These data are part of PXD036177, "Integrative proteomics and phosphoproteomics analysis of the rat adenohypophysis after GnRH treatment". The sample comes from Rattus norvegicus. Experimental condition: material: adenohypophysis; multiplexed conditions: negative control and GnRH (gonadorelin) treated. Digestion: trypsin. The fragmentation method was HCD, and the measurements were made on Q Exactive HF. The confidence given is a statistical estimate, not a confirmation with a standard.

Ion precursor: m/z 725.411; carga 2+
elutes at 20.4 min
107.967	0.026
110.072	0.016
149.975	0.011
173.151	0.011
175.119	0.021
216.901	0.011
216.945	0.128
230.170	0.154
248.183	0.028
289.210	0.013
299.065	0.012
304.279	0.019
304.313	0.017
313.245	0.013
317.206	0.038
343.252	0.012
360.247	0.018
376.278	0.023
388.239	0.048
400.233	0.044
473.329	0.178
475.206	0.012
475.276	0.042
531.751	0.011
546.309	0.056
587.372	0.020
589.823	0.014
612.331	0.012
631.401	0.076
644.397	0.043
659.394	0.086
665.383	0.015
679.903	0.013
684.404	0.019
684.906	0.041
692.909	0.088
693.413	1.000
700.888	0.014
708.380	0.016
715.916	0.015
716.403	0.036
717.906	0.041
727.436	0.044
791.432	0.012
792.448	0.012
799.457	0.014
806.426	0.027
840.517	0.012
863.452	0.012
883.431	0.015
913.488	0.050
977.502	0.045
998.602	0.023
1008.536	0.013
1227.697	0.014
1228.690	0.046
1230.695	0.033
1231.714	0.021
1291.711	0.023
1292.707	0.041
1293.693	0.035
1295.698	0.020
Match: [TMT6plex]-SASAIM[Oxidation]GNPK[TMT6plex]
Confidence: 0.99
Formula: C56[13C]8H110N14[15N]2O19S
Calculated monoisotopic mass: 1448.8063 Da
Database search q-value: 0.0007
Observed mass: 1448.807 Da
Peptide ends: one end was not made by the enzyme
Residues whose order the peaks leave open: none
Assignments: 376.278 is y1, 473.329 is y2, 587.372 is y3, 644.397 is y4, 791.432 is y5, 317.206 is b1, 388.239 is b2, 475.276 is b3, 546.309 is b4, 659.394 is b5, 806.426 is b6, 863.452 is b7, 977.502 is b8, 727.436 is y5-CH4SO, 840.517 is y6-CH4SO, 799.457 is b7-CH4SO, 289.210 is a1, 360.247 is a2, 631.401 is a5, 693.413 is precursor-CH4SO++, 716.403 is precursor-H2O++, 230.170 is intact tag